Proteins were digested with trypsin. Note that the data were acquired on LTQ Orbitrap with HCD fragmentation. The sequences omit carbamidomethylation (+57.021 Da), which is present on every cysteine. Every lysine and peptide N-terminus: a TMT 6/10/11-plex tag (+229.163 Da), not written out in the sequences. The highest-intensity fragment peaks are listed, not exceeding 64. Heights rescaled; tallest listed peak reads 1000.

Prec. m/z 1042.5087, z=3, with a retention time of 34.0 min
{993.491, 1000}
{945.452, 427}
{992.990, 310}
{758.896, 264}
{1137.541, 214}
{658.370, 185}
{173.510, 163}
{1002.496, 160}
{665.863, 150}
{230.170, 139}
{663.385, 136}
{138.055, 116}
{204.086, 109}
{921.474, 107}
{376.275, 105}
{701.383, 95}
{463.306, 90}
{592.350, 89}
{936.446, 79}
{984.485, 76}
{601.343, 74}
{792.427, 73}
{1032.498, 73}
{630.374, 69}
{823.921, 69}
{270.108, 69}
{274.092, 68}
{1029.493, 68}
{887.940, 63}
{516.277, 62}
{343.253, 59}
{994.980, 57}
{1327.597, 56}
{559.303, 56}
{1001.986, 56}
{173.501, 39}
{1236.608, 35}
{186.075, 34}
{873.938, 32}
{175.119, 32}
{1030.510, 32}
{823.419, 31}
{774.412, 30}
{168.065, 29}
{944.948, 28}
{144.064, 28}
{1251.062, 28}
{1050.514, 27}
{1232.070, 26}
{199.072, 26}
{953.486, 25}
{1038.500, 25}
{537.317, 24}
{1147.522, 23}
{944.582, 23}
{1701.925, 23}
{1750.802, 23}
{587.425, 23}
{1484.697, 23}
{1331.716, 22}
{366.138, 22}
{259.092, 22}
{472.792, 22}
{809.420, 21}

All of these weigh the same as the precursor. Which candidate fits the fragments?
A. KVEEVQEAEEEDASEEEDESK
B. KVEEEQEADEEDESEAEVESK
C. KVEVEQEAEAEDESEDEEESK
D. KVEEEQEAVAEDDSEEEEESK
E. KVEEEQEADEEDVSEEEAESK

Chosen: E (KVEEEQEADEEDVSEEEAESK). b and y ions matched in the spectrum: 6 for A, 15 for B, 4 for C, 10 for D and 23 for E.

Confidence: 99%
Identified fragments: 376.28 -> y1 +K, 463.31 -> y2 +S, 592.35 -> y3 +E, 663.39 -> y4 +A, 792.43 -> y5 +E, 921.47 -> y6 +E, 1050.51 -> y7 +E, 1137.54 -> y8 +S, 1236.61 -> y9 +V, 587.43 -> b1 +K, 944.58 -> b4 +VEE, 472.79 -> b4++, 537.32 -> b5++ +E, 601.34 -> b6++ +Q, 665.86 -> b7++ +E, 701.38 -> b8++ +A, 758.90 -> b9++ +D, 823.42 -> b10++ +E, 887.94 -> b11++ +E, 945.45 -> b12++ +D, 994.98 -> b13++ +V, 1038.50 -> b14++ +S, 1232.07 -> b17++ +EEE, 774.41 -> y5-H2O, 1032.50 -> y7-H2O, 936.45 -> b12-H2O++, 1029.49 -> b14-H2O++, 259.09 -> internal-EE, 230.17 -> whole tag